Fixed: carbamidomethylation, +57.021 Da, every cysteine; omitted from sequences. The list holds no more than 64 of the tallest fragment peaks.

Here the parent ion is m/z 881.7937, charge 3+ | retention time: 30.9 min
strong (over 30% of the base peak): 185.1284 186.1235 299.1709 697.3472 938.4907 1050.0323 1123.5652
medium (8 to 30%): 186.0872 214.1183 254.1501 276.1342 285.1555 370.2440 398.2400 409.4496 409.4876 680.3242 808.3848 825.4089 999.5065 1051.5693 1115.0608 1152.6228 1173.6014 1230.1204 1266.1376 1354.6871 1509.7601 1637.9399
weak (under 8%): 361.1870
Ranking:
#1 IANVFTNAFRYGHTLIQPFMFR (prob. 99%)
Formula: C125H183N33O29S | Calculated monoisotopic mass: 2642.3580 Da | Error: +0.5 ppm | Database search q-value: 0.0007 | Source protein: Myeloperoxidase (MPO, P05164) | Organism: Homo sapiens | Observed mass: 2642.359 Da | Residues whose order the peaks leave open: I1-A2, N7-R10, Y11-G12, P18-R22
Fragment matches:
| m/z | ion |
|---|---|
| 185.1284 | b2 |
| 186.0872 | int AN |
| 186.1235 | int NV-CO |
| 214.1183 | int NV |
| 285.1555 | int ANV |
| 299.1709 | b3 |
| 361.1870 | int NVF |
| 370.2440 | a4 |
| 398.2400 | b4 |
| 680.3242 | y5-NH3 |
| 697.3472 | y5 |
| 808.3848 | y6-NH3 |
| 825.4089 | y6 |
| 938.4907 | y7 |
| 999.5065 | y16(2+) |
| 1050.0323 | y17(2+) |
| 1051.5693 | y8 |
| 1115.0608 | y18-NH3(2+) |
| 1123.5652 | y18(2+) |
| 1152.6228 | y9 |
| 1230.1204 | y20(2+) |
| 1354.6871 | b12 |
| 1509.7601 | y12 |

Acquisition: Biological source: Homo sapiens. Neutrophils in RPMI with 2% AB serum stimulated 4 h; NETs released by micrococcal nuclease, captured on Strataclean beads, on-bead trypsin digestion; nanoLC C18 1 h gradient, Q Exactive HF positive DDA top-10 HCD, label-free quantification. Experimental condition: material: neutrophil extracellular trap proteins (nuclease-released); treatment: PMA (phorbol 12-myristate 13-acetate); dose: 50 nM; time: 4 h stimulation; medium: RPMI 1640 with 2% human AB serum. The proteins underwent trypsin digestion.